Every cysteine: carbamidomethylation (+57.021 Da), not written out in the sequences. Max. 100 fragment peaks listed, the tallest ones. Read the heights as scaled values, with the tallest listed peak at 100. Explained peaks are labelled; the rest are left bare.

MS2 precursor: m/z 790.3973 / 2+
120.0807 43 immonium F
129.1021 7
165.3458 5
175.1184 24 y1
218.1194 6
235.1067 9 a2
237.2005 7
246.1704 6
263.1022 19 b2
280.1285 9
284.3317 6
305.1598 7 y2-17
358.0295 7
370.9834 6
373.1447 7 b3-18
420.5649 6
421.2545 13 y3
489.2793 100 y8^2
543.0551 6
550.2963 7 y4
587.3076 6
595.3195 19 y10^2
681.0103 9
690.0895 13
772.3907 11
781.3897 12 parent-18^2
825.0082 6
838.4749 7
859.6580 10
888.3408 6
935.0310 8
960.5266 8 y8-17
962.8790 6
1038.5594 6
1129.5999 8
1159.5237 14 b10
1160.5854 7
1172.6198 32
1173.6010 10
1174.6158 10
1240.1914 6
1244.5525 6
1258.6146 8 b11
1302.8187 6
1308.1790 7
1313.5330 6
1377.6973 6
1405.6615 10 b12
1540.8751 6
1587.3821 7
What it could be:
1. [Formyl]-SFQPDTGRIEVFR (50%)
2. S[Formyl]FQPDTGRIEVFR (25%)
The peaks do not settle the modification site.

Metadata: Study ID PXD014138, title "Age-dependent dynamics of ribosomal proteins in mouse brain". Source species: Mus musculus. Recorded for this sample: strain: CD-1 IGS. Proteins were digested with trypsin. Instrument = Orbitrap Fusion.